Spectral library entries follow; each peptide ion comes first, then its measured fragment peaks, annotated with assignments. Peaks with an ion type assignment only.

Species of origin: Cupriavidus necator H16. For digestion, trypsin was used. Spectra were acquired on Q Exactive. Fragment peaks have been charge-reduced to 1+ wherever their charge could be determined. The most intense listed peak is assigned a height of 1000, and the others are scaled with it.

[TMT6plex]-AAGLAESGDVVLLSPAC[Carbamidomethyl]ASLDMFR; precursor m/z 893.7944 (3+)
```
102.056 : 74 <immonium E>
104.054 : 35 <immonium M>
120.082 : 73 <immonium F>
141.103 : 38 <internal PA-CO>
169.098 : 44 <internal PA>
175.120 : 146 <y1>
201.089 : 34 <internal AE>
201.125 : 31 <internal LS>
230.172 : 230 <whole tag>
260.089 : 237 <internal SGD>
329.130 : 55 <internal PAC[Carbamidomethyl]>
359.159 : 30 <internal SGDV>
372.247 : 33 <b2>
389.131 : 50 <internal ESGD>
429.270 : 63 <b3>
453.230 : 235 <y3>
542.353 : 238 <b4>
613.390 : 352 <b5>
742.432 : 494 <b6>
768.371 : 57 <y6>
829.464 : 132 <b7>
839.413 : 46 <y7>
868.477 : 47 <b8-H2O>
983.505 : 95 <b9-H2O>
999.443 : 79 <y8>
1001.513 : 1000 <b9>
1070.481 : 54 <y9>
1100.582 : 364 <b10>
1167.530 : 502 <y10>
1199.651 : 176 <b11>
1236.548 : 33 <y11-H2O>
1254.564 : 346 <y11>
1312.731 : 72 <b12>
1367.648 : 160 <y12>
1480.727 : 83 <y13>
1579.803 : 30 <y14>
```
Probability correct: 0.99

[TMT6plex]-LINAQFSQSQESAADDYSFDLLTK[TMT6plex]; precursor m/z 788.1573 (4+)
```
101.072 : 173 <immonium Q>
102.056 : 123 <immonium E>
120.082 : 1000 <immonium F>
136.076 : 557 <immonium Y>
159.077 : 88 <internal SA>
198.088 : 78 <internal SQ-H2O>
200.104 : 64 <internal AQ>
201.124 : 130 <internal DL-CO>
207.114 : 144 <internal FS-CO>
216.099 : 122 <internal SQ>
229.119 : 89 <internal DL>
230.171 : 763 <whole tag>
235.109 : 108 <internal FS>
240.100 : 62 <internal QE-H2O>
258.110 : 74 <internal QE>
263.104 : 92 <internal FD>
327.131 : 67 <internal SQE-H2O>
343.256 : 183 <b1>
345.141 : 64 <internal SQE>
350.137 : 73 <internal SFD>
376.277 : 942 <y1>
456.342 : 160 <b2>
477.325 : 997 <y2>
570.385 : 360 <b3>
590.409 : 486 <y3>
641.420 : 172 <b4>
703.490 : 94 <y4>
769.478 : 829 <b5>
818.519 : 110 <y5>
916.549 : 391 <b6>
1003.575 : 151 <b7>
```
Probability correct: 0.99